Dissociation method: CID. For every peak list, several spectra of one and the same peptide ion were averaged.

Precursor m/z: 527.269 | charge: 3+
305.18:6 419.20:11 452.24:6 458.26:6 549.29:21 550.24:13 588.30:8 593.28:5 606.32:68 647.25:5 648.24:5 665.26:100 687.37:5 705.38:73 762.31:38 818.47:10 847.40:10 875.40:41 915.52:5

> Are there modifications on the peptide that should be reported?
The answer is no.

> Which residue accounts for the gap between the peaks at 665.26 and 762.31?
The match is proline (P): gap 97.05, residue mass 97.05.

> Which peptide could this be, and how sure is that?
1. RFDMDPLVGPFGTK - 99%

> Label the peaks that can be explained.
665.26 -> b5+, 705.38 -> y7+, 606.32 -> y6+, 875.40 -> b7+, 762.31 -> b6+, 549.29 -> y5+, 550.24 -> b4+, 419.20 -> b3+, 847.40 -> a7+, 818.47 -> y8+, 588.30 -> y6-H2O+, 458.26 -> y9++, 452.24 -> y4+, 305.18 -> y3+, 915.52 -> y9+, 647.25 -> b5-H2O+, 687.37 -> y7-H2O+

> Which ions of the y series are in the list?
y3, y4, y5, y6, y7, y8 and y9.

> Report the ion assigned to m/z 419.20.
Peak at m/z 419.20, assigned b3+: the first 3 residues (RFD), charge 1+.

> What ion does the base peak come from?
m/z 665.26 represents b5+, namely the first 5 residues (RFDMD), charge 1+.